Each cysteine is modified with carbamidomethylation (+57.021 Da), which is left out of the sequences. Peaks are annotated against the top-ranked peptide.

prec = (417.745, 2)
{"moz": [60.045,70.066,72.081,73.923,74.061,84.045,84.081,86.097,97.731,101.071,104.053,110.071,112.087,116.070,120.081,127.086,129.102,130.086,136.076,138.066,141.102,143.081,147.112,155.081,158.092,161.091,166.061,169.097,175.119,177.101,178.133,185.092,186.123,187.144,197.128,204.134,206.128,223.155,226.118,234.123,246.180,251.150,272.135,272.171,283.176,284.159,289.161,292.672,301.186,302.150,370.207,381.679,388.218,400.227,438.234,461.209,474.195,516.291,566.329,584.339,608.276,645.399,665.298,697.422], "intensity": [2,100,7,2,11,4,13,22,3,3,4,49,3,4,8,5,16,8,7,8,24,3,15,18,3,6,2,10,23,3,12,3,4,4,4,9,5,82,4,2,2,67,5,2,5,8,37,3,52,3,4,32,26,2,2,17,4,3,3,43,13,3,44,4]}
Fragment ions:
147.112	y1
204.134	y2
301.186	y3
388.218	y4
584.339	y6
292.672	y6 2+
697.422	y7
251.150	b2
129.102	y1-H2O
130.086	y1-NH3
186.123	y2-H2O
283.176	y3-H2O
284.159	y3-NH3
370.207	y4-H2O
566.329	y6-H2O
516.291	b5-H2O
223.155	a2
127.086	internal PG-CO
155.081	internal PG
185.092	internal SP
197.128	internal PV
438.234	internal PVSPG
60.045	imm S
70.066	imm P
72.081	imm V
84.081	imm K-NH3
86.097	imm L/I
110.071	imm H
Peptide call: HLPVSPGK (0.99)
PTMs: none
Chemical formula: C38H63N11O10
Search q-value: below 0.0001
Source protein: Ankyrin-2 (Ank2, Q8C8R3)
Residues: 1921-1928
Measured neutral mass: 833.475 Da
Order not fixed by the main ion series: P3-V4
Likely interfering peptide: APGFGDNR (2+), giving b2 169.097, y1 175.119, b3 226.118, y2 289.161, y4 461.209, y5 608.276, y6 665.298

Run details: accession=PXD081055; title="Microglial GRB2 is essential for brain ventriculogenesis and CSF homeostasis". Sample: Mus musculus. Conditions of this sample: material: whole brain; genotype: wild type (Grb2 fl/fl control). enzyme=trypsin. MS2 spectra: HCD, acquired on Q Exactive Plus.